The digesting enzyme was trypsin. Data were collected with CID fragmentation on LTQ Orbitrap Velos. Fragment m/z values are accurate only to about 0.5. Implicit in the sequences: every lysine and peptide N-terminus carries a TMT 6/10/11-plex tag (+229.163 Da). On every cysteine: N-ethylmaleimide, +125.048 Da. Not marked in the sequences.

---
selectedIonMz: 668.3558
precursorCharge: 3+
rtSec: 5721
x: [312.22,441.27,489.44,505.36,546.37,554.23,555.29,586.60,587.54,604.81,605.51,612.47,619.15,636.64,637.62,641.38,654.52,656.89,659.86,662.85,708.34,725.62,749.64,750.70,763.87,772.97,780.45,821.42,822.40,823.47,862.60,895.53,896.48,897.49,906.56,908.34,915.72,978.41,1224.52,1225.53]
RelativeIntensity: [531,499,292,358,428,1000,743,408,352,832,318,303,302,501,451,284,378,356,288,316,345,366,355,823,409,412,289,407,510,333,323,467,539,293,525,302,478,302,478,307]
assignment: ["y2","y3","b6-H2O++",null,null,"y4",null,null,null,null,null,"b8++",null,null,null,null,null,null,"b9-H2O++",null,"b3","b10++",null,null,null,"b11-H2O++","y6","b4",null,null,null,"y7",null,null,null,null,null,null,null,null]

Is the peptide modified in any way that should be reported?
No.

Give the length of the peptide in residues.
Residues: 14.

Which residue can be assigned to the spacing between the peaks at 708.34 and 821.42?
A gap of 113.08 fits leucine or isoleucine (L/I), residue mass 113.08.

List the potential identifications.
SCYLSSLDLLLEHR
Reliability: 99%
Also possible: nothing close

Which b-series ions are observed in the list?
b3, b4, b8 and b10.

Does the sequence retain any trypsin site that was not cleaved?
Zero missed sites.